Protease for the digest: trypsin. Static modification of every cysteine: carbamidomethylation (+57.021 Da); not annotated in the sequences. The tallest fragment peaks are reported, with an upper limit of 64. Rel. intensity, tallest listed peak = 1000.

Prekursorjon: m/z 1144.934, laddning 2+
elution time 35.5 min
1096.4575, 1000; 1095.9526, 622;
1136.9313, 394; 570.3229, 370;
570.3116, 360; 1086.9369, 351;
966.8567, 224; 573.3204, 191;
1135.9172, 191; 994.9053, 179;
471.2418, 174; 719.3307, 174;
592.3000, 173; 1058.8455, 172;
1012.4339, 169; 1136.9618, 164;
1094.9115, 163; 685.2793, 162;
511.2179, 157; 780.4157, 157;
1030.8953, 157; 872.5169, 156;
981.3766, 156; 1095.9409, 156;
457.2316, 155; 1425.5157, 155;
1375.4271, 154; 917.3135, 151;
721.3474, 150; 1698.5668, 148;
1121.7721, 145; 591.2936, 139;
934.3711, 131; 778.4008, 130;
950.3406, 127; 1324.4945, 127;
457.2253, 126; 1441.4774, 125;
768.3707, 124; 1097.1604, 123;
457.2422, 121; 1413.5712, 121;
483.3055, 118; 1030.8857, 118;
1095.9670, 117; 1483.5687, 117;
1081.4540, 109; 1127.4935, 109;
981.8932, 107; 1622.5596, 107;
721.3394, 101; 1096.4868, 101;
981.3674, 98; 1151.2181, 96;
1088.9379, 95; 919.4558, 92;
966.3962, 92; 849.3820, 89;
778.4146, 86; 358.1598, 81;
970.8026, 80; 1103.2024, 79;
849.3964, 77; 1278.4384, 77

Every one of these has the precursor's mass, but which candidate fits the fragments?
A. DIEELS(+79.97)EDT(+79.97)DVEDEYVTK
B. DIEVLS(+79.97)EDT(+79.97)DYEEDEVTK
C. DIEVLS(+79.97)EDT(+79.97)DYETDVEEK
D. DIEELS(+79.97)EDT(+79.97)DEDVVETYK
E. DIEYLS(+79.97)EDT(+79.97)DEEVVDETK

B
Looking at matched b and y ions, we get 2 for A, 10 for B, 8 for C, 2 for D and 4 for E.

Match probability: 95%
Matched peaks: 591.2936: y5; 849.3820: y7; 1012.4339: y8; 1127.4935: y9; 1030.8857: y16²⁺; 358.1598: b3; 457.2316: b4; 570.3116: b5; 981.3766: b8; 1698.5668: b13; 981.8932: y16-H3PO4²⁺; 768.3707: b7-H3PO4; 1095.9409: precursor-H3PO4²⁺; 1135.9172: precursor-H2O²⁺